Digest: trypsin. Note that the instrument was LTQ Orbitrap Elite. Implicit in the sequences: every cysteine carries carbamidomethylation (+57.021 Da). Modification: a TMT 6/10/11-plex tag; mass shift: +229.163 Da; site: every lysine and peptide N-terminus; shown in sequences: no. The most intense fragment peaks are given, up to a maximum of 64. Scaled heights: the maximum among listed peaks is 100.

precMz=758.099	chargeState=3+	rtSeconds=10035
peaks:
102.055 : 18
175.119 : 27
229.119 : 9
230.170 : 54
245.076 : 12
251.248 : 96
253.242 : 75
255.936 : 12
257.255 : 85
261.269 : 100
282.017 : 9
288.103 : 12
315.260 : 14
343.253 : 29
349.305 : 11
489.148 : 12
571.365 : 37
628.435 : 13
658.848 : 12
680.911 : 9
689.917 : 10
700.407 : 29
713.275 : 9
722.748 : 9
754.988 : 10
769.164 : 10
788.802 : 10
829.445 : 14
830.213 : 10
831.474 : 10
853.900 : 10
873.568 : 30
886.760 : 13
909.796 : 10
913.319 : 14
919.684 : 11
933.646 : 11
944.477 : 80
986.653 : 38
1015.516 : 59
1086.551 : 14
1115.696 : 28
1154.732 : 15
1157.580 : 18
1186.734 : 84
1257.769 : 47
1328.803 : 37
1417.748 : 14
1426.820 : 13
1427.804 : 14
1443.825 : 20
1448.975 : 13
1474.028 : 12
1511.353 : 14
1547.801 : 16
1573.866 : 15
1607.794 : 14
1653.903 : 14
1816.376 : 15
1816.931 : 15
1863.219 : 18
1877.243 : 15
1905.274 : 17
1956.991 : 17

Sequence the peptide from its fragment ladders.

The 3+ precursor at m/z 758.099 corresponds to a neutral mass of 2271.275 Da.

y ladder from the C-terminus, baseline water + proton = 19.018:
y1 175.119: +156.101 = R
y(n) 873.568: +698.449 = a gap (residues unknown)
y(n) 986.653: +113.085 = L/I
y(n) 1115.696: +129.043 = E
y(n) 1186.734: +71.038 = A
y(n) 1257.769: +71.035 = A
y(n) 1328.803: +71.034 = A
y(n) 1443.825: +115.022 = D
y(n) 1816.931: +373.106 = a gap (residues unknown)
MH+ minus the last y ion: 455.35 = a gap (residues unknown)

With a proton (1.007) as the starting point, the b ladder from the N-terminus reads:
b1 343.253: +342.246 = L/I with the terminal +229.16
b3 571.365: +228.112 = a gap that may be D + L/I, or E + V, or M + P (this step gives no order)
b4 700.407: +129.042 = E
b5 829.445: +129.038 = E
b6 944.477: +115.032 = D
b7 1015.516: +71.039 = A
b8 1086.551: +71.035 = A
b9 1157.580: +71.029 = A

Across the two ladders, b 343.253 to the complement of y 1816.931: 113.11 = L/I
Across the two ladders, b 571.365 to the complement of y 1816.931: 115.01 = D

Result: LLDEEDAAAEL[gap 698.449]R, incomplete where a mass is shown. L = Leu or Ile.

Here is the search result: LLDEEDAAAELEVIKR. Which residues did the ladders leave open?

EVIK[TMT6plex] accounts for the 698.449 gap (calc. 698.453).
Total: 2271.273 Da calculated, 2271.275 Da from the precursor.

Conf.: 99%
Annotated peaks:
175.119 → y1
873.568 → y5
986.653 → y6
1115.696 → y7
1186.734 → y8
1257.769 → y9
1328.803 → y10
1443.825 → y11
1816.931 → y14
343.253 → b1
571.365 → b3
700.407 → b4
829.445 → b5
944.477 → b6
1015.516 → b7
1086.551 → b8
1157.580 → b9
628.435 → y3-17
1426.820 → y11-17
315.260 → a1
229.119 → LD internal
245.076 → DE internal
489.148 → DEED internal
102.055 → immonium E
230.170 → intact tag